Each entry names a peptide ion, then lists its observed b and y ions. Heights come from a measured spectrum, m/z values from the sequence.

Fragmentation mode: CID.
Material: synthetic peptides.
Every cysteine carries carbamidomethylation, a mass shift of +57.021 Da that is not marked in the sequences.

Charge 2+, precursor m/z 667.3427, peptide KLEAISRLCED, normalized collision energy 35
242.186 / 11 b2+; 263.087 / 2 y2+;
321.695 / 1 b6++; 371.229 / 12 b3+;
390.171 / 4 y6++; 399.745 / 5 b7++;
423.118 / 14 y3+; 442.266 / 12 b4+;
456.287 / 5 b8++; 482.232 / 8 y8++;
536.202 / 41 y4+; 546.753 / 8 y9++;
555.350 / 33 b5+; 600.824 / 100 b10++;
603.295 / 22 y10++; 642.382 / 23 b6+;
692.303 / 22 y5+; 779.335 / 82 y6+;
798.483 / 19 b7+; 892.419 / 56 y7+;
911.567 / 29 b8+; 963.456 / 69 y8+;
1071.598 / 8 b9+; 1092.499 / 99 y9+;
1205.583 / 68 y10+

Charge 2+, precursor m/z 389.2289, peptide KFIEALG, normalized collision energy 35
189.123 / 11 y2+; 260.160 / 3 y3+;
276.171 / 2 b2+; 295.171 / 1 b5++;
351.713 / 100 b6++; 502.287 / 2 y5+;
518.297 / 7 b4+; 589.334 / 53 b5+;
702.419 / 39 b6+

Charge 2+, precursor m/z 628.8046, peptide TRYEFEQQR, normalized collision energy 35
258.156 / 21 b2+; 275.635 / 2 b4++;
303.178 / 9 y2+; 354.177 / 4 y5++;
413.690 / 19 b6++; 418.698 / 2 y6++;
421.219 / 5 b3+; 431.236 / 81 y3+;
477.719 / 6 b7++; 500.230 / 13 y7++;
541.749 / 3 b8++; 550.262 / 76 b4+;
560.279 / 26 y4+; 578.281 / 15 y8++;
697.330 / 25 b5+; 707.347 / 96 y5+;
826.373 / 100 b6+; 836.390 / 34 y6+;
954.432 / 31 b7+; 999.453 / 98 y7+;
1082.490 / 25 b8+

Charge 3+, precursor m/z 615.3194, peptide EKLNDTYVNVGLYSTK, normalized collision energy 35
248.160 / 2 y2+; 335.193 / 9 y3+;
384.219 / 4 y7++; 432.709 / 4 b7++;
441.240 / 11 y8++; 482.243 / 18 b8++;
485.272 / 2 b4+; 490.774 / 11 y9++;
498.256 / 20 y4+; 539.264 / 21 b9++;
572.306 / 6 y10++; 588.798 / 51 b10++;
600.299 / 3 b5+; 611.340 / 2 y5+;
668.361 / 100 y6+; 673.851 / 6 b12++;
701.346 / 3 b6+; 737.365 / 2 y13++;
755.383 / 10 b13++; 767.430 / 15 y7+;
793.907 / 2 y14++; 798.899 / 10 b14++;
849.423 / 4 b15++; 864.410 / 14 b7+;
881.473 / 29 y8+; 963.478 / 10 b8+;
980.541 / 5 y9+; 1077.521 / 5 b9+

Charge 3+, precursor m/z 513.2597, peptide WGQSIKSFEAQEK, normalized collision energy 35
238.129 / 1 y4++; 244.108 / 5 b2+;
276.155 / 4 y2+; 302.650 / 2 y5++;
372.167 / 5 b3+; 376.185 / 10 y6++;
394.208 / 1 b7++; 404.214 / 5 y3+;
419.701 / 11 y7++; 459.199 / 8 b4+;
467.743 / 6 b8++; 475.251 / 39 y4+;
483.748 / 15 y8++; 532.264 / 2 b9++;
540.290 / 14 y9++; 567.783 / 3 b10++;
572.283 / 4 b5+; 583.806 / 34 y10++;
604.294 / 35 y5+; 631.812 / 3 b11++;
647.836 / 42 y11++; 676.346 / 100 y12++;
696.333 / 6 b12++; 700.378 / 3 b6+;
751.362 / 11 y6+; 787.410 / 2 b7+;
838.394 / 19 y7+

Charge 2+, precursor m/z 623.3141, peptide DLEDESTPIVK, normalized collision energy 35
229.118 / 29 b2+; 246.181 / 6 y2+;
358.161 / 24 b3+; 359.265 / 5 y3+;
456.318 / 100 y4+; 473.188 / 18 b4+;
509.259 / 30 y9++; 557.366 / 44 y5+;
565.801 / 5 y10++; 602.230 / 46 b5+;
644.398 / 80 y6+; 689.262 / 22 b6+;
773.440 / 42 y7+; 790.310 / 31 b7+;
888.467 / 96 y8+; 1000.447 / 10 b9+;
1017.510 / 62 y9+; 1099.515 / 29 b10+

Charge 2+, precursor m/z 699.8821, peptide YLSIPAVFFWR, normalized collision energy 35
277.155 / 9 b2+; 361.198 / 1 y2+;
364.187 / 6 b3+; 461.750 / 5 y7++;
477.271 / 6 b4+; 508.267 / 3 y3+;
518.292 / 2 y8++; 655.335 / 7 y4+;
744.429 / 1 b7+; 754.404 / 2 y5+;
825.441 / 2 y6+; 922.493 / 100 y7+;
1035.577 / 3 y8+; 1122.609 / 20 y9+

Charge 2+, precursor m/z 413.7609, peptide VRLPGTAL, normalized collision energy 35
132.102 / 21 y1+; 203.139 / 18 y2+;
256.177 / 7 b2+; 304.187 / 2 y3+;
312.695 / 2 b6++; 348.214 / 100 b7++;
361.208 / 1 y4+; 369.261 / 26 b3+;
458.261 / 24 y5+; 523.335 / 3 b5+;
571.345 / 9 y6+; 624.383 / 33 b6+;
695.420 / 98 b7+

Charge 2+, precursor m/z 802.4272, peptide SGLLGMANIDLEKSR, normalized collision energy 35
258.145 / 11 b3+; 262.151 / 7 y2+;
371.229 / 8 b4+; 390.246 / 15 y3+;
428.250 / 8 b5+; 430.745 / 1 y7++;
487.767 / 5 y8++; 519.289 / 13 y4+;
523.285 / 4 y9++; 559.291 / 12 b6+;
588.806 / 9 y10++; 617.316 / 51 y11++;
630.328 / 7 b7+; 632.373 / 46 y5+;
671.855 / 6 b13++; 673.858 / 66 y12++;
715.371 / 5 b14++; 730.401 / 22 y13++;
744.371 / 11 b8+; 747.400 / 54 y6+;
758.911 / 20 y14++; 857.455 / 13 b9+;
860.484 / 24 y7+; 972.482 / 18 b10+;
974.527 / 66 y8+; 1045.564 / 100 y9+;
1085.566 / 6 b11+; 1176.604 / 36 y10+;
1214.609 / 10 b12+; 1233.626 / 80 y11+;
1342.703 / 4 b13+; 1346.710 / 12 y12+;
1429.736 / 4 b14+

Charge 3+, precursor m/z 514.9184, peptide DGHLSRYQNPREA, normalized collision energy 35
310.115 / 10 b3+; 333.670 / 3 b6++;
415.201 / 2 b7++; 423.199 / 8 b4+;
472.251 / 10 y4+; 479.230 / 5 b8++;
536.252 / 5 b9++; 560.778 / 47 y9++;
584.778 / 2 b10++; 586.294 / 8 y5+;
617.320 / 100 y10++; 685.850 / 8 y11++;
714.353 / 5 y6+; 877.416 / 2 y7+

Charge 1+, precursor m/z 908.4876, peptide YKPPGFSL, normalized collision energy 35
520.277 / 3 y5+; 617.329 / 100 y6+;
690.361 / 1 b6+; 777.393 / 2 b7+